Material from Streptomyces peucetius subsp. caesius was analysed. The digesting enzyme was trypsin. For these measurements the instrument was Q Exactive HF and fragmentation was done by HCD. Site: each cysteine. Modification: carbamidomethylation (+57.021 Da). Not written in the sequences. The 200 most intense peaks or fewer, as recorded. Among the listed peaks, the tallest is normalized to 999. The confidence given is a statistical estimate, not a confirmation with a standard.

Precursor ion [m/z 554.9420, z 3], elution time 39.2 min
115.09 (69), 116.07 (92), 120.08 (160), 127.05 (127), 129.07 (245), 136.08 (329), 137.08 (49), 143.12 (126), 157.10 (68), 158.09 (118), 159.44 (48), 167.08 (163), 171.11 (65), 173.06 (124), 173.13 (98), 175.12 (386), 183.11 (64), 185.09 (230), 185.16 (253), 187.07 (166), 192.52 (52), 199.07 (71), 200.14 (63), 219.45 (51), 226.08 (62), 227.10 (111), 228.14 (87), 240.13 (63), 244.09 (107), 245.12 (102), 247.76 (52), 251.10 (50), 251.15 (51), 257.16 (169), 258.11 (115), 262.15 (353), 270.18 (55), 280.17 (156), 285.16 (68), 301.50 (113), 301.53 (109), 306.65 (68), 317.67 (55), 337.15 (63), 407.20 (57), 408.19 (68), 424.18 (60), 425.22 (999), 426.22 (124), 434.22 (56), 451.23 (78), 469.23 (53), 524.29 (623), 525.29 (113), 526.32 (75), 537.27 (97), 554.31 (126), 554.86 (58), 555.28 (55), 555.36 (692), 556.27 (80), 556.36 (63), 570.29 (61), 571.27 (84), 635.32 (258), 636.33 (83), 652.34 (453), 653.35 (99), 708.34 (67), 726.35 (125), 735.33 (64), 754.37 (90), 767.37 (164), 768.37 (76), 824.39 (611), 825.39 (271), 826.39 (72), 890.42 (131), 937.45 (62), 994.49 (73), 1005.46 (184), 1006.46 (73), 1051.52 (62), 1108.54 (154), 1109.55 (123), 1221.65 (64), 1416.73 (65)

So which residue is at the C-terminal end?
That is arginine (R).

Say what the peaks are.
129.07 is b2, 136.08 is Y immonium, 137.08 is Y immonium isotope, 143.12 is int IG-CO, 157.10 is int PS-CO, 158.09 is y1-NH3, 167.08 is int PS-H2O, 171.11 is int IG, 173.06 is int GD, 175.12 is y1, 185.09 is int PS, 187.07 is int GE, 200.14 is int QV-CO, 227.10 is int EP, 228.14 is int QV, 244.09 is int DQ, 245.12 is y2-NH3, 251.10 is int YS, 258.11 is b3, 262.15 is y2, 285.16 is int IGGG, 317.67 is y5-H2O++, 337.15 is b4-H2O, 407.20 is y3-H2O, 408.19 is y3-NH3, 424.18 is b5-H2O, 425.22 is y3, 426.22 is y3 isotope, 469.23 is y8++, 524.29 is y4, 525.29 is y4 isotope, 537.27 is b6-H2O, 635.32 is y5-NH3, 652.34 is y5, 653.35 is y5 isotope, 708.34 is b9-H2O, 726.35 is b9, 767.37 is y6, 768.37 is y6 isotope, 824.39 is y7, 825.39 is y7 isotope, 826.39 is y7 2nd isotope, 994.49 is y9, 1051.52 is y10, 1108.54 is y11, 1109.55 is y11 isotope

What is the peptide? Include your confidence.
AGEPSIGGGLGDQVYSR, firm

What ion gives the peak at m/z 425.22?
The peak at m/z 425.22 is assigned to y3, which represents the last 3 residues (YSR), charge 1+.

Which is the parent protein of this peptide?
ATP-dependent Clp protease proteolytic subunit (clpP, A0ABY6IHH4), residues 5 to 21.

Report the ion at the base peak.
Assignment for m/z 425.22: y3, i.e. the last 3 residues (YSR), charge 1+.

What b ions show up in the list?
b2, b3 and b9.